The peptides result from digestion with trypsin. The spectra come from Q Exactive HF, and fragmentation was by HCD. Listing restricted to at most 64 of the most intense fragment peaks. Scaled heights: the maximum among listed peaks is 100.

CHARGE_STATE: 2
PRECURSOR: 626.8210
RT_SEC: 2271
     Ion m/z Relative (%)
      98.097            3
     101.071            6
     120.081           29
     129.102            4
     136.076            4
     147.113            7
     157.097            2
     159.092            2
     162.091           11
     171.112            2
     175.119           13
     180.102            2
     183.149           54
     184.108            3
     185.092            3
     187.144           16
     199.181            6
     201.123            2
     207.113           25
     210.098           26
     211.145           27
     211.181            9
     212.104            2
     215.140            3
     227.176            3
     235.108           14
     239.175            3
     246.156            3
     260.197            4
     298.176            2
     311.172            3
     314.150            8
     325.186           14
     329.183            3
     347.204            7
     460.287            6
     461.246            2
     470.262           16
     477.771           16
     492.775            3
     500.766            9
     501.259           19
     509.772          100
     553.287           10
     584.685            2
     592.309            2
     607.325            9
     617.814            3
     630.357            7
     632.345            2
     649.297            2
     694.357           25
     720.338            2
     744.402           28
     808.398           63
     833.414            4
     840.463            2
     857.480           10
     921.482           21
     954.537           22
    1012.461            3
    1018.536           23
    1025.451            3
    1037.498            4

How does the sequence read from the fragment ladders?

Taking the precursor at m/z 626.8210 with its charge of 2+, we get a neutral mass of 1251.627 Da.

Starting from water plus a proton (19.018), the y series reads from the C-terminus:
y1 175.119: +156.101 = R
y2 246.156: +71.037 = A
y3 347.204: +101.048 = T
y4 460.287: +113.083 = L/I
y5 607.325: +147.038 = M(+15.99)
y6 694.357: +87.032 = S
y7 808.398: +114.041 = N
y8 921.482: +113.084 = L/I
y9 1018.536: +97.054 = P
Mass difference, last y ion to MH+: 234.10 = a gap that may be A + Y, or F + S, or H + P (this step gives no order)

Result: (234.10 Da)PLNSM[Oxidation]LTAR, incomplete where a mass is shown. L is written for L/I.

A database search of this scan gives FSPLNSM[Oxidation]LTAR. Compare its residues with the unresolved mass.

234.10: FS, 234.100 by calculation
Total: 1251.628 Da calculated, 1251.627 Da from the precursor.

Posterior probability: 0.99
Peak identities: immonium F (120.08); internal SP-CO (157.10); y1 (175.12); internal PL-CO (183.15); internal SP (185.09); internal LT-CO (187.14); a2 (207.11); internal PL (211.15); internal LT (215.14); b2 (235.11); y2 (246.16); internal SPL (298.18); b3-H2O (314.15); internal PLN (325.19); y3 (347.20); y4 (460.29); y8^2 (461.25); y9-CH4SO^2 (477.77); y9-H2O^2 (500.77); y9-NH3^2 (501.26); y9^2 (509.77); y10^2 (553.29); y5 (607.33); precursor-H2O^2 (617.81); y6-CH4SO (630.36); y6 (694.36); y7-CH4SO (744.40); y7 (808.40); y8-CH4SO (857.48); y8 (921.48); y9-CH4SO (954.54); y9 (1018.54)